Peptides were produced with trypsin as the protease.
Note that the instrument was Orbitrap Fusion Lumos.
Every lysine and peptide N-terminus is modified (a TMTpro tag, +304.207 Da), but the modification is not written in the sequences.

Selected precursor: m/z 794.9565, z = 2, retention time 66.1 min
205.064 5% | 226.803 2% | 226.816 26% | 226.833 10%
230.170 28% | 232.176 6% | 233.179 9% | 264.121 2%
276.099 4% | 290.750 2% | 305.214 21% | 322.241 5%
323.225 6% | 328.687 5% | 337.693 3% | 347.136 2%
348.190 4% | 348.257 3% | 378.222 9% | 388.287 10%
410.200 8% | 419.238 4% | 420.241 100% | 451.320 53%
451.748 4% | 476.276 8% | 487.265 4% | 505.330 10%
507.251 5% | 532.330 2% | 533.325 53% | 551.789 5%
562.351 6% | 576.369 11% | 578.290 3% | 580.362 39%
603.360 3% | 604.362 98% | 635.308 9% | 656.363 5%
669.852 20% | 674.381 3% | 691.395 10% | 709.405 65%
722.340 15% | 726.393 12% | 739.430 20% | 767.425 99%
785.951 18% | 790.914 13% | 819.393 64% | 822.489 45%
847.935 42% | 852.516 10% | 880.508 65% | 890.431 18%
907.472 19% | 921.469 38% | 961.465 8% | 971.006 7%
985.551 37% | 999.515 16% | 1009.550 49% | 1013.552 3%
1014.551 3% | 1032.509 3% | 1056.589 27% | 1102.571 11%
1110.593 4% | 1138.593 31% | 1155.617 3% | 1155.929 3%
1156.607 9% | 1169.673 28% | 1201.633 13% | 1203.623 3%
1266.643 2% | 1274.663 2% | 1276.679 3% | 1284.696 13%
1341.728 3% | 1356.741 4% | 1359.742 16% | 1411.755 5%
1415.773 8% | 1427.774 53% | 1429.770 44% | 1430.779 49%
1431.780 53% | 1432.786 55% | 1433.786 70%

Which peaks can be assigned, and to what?
* 451.320 = y1 +K
* 580.362 = y2 +E
* 709.405 = y3 +E
* 822.489 = y4 +I
* 985.551 = y5 +Y
* 1056.589 = y6 +A
* 1169.673 = y7 +L
* 420.241 = b1 +D
* 533.325 = b2 +L
* 604.362 = b3 +A
* 767.425 = b4 +Y
* 880.508 = b5 +I
* 1009.550 = b6 +E
* 1138.593 = b7 +E
* 562.351 = y2-H2O
* 691.395 = y3-H2O
* 505.330 = a2
* 576.369 = a3
* 739.430 = a4
* 852.516 = a5
* 1110.593 = a7
* 785.951 = precursor-H2O(2+)
* 348.190 = internal LAY
* 305.214 = cleaved tag

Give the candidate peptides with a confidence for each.
DLAYIEEK (very strong)
Probable second peptide in the scan: GNPTVEAEVHLEGGFVGM[Oxidation]AAAPSGASTGSR [z=4] - b2 476.276, y5 507.251, y6 578.290, y7 635.308, b4 674.381, y8 722.340, y9 819.393, y10 890.431, y11 961.465, y12 1032.509, b8 1102.571, b9 1201.633